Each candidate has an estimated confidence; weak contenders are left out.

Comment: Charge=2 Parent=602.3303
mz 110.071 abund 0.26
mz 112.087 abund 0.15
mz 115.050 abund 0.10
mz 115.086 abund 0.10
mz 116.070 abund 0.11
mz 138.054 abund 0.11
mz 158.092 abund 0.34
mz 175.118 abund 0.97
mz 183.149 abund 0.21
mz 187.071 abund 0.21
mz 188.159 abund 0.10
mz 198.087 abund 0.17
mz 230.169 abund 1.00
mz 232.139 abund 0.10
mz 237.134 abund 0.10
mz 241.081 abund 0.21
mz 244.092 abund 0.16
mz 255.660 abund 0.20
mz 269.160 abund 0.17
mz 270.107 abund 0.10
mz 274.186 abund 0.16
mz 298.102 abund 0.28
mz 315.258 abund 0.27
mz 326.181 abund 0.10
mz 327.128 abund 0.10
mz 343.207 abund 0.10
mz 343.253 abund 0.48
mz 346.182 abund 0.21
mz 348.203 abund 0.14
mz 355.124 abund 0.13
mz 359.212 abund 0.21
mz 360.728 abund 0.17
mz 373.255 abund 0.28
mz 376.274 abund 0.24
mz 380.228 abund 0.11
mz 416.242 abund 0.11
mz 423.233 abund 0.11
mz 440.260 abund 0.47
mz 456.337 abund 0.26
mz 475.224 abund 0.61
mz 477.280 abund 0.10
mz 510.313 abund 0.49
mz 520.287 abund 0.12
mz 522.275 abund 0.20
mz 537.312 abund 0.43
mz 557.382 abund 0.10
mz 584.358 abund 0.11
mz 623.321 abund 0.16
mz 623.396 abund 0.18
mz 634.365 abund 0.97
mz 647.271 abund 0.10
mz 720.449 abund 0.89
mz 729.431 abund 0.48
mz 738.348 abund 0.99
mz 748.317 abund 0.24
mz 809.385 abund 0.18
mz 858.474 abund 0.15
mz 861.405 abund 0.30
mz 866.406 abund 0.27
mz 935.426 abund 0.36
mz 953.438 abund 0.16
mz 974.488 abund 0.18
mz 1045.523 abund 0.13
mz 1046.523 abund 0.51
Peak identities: 112.087 [imm. R-NH3], 158.092 [y1-NH3], 175.118 [y1], 230.169 [intact tag], 232.139 [y2], 315.258 [a1], 343.253 [b1], 346.182 [y3], 456.337 [b2], 475.224 [y4], 557.382 [b3], 647.271 [y6], 729.431 [b5], 748.317 [y7], 858.474 [b6], 861.405 [y8]
Ranked matches: {"[TMT6plex]-LITGDENGR": "99%"}
Modified residues: a TMT 6/10/11-plex tag on the N-terminus; Formula: C47[13C]4H87N14[15N]O18; Calculated monoisotopic mass: 1202.6458 Da; Mass error: +0.2 ppm; Intensity explained: 34%; Bond coverage: 7 of 8; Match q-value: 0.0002; Observed mass: 1202.646 Da
Further peaks fit a co-eluting peptide: [TMT6plex]-EYTDAGSAM[Oxidation]PPPPAR/3 at m/z 602.30, with 343.207 [y3], 440.260 [y4], 522.275 [b2], 537.312 [y5], 623.321 [b3], 634.365 [y6], 738.348 [b4], 809.385 [b5], 866.406 [b6], 953.438 [b7]

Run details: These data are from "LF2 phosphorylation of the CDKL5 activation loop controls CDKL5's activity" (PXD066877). Derived from Chlamydomonas reinhardtii. Conditions of this sample: method: TMT 6-plex, Q Exactive Plus. The protein sample was treated with trypsin for digestion. Tandem mass spectra were obtained by HCD.